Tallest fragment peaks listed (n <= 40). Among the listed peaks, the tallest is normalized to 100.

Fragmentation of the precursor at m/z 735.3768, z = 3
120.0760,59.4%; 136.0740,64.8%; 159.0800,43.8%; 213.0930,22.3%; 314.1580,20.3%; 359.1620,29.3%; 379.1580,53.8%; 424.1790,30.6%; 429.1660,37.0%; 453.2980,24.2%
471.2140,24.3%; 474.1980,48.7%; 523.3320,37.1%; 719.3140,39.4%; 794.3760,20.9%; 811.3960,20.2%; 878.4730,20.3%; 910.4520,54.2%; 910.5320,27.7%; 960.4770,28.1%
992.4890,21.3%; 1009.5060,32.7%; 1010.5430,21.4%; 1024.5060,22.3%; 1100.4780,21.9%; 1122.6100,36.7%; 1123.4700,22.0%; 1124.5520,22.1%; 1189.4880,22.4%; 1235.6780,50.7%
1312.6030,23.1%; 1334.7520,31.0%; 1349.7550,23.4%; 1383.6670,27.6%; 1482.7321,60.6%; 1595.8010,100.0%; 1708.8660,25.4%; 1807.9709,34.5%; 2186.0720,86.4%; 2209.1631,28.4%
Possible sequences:
* DPFNPFELTNHAVLLVGYGT (confidence 90%)
Modifications: none
Elemental formula: C103H150N24O30
Precursor error: +6.2 ppm
Matched intensity: 38%
Taxon: Homo sapiens
Precursor neutral mass: 2203.109 Da
Stretches of unproven order: D1-P2, F3-N4, P5-L8, T9-H11, G17-T20
Fragment assignments: 136.0740: imm Y | 159.0800: y2-H2O | 213.0930: b2 | 379.1580: y4-H2O | 474.1980: b4 | 960.4770: b8 | 1312.6030: b11 | 1383.6670: b12 | 1482.7321: b13 | 1595.8010: b14 | 1708.8660: b15 | 1807.9709: b16

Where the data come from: Sample: Homo sapiens. Was there a digestion step? No, the peptides were measured without protease treatment. Analysis was carried out on TripleTOF 5600.